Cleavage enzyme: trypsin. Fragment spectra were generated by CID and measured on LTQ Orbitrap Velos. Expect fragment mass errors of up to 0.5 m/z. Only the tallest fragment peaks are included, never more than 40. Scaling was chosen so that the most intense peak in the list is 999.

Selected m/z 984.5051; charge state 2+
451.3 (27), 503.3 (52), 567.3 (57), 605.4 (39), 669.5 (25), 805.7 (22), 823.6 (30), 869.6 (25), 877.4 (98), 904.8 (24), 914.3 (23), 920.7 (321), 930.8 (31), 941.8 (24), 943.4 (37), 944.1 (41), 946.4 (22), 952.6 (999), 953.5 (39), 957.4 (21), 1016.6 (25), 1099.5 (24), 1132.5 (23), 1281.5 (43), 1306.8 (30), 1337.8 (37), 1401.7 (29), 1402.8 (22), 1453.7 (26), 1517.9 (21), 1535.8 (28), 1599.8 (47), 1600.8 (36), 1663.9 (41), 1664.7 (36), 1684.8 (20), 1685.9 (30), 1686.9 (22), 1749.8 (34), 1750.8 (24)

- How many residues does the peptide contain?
  11 residues long.

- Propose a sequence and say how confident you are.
  * [iTRAQ8plex]-M[Oxidation]DQQEFSIAM[Oxidation]K[iTRAQ8plex] (prob. 99%)

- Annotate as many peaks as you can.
  952.6 -> b5, 567.3 -> b2, 953.5 -> b5 M+1, 823.6 -> b4, 1401.7 -> y9, 451.3 -> y1, 669.5 -> y3, 1016.6 -> y6, 869.6 -> y5, 1099.5 -> b6, 1402.8 -> y9 M+1, 1517.9 -> b10

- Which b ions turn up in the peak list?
  b2, b4, b5, b6 and b10.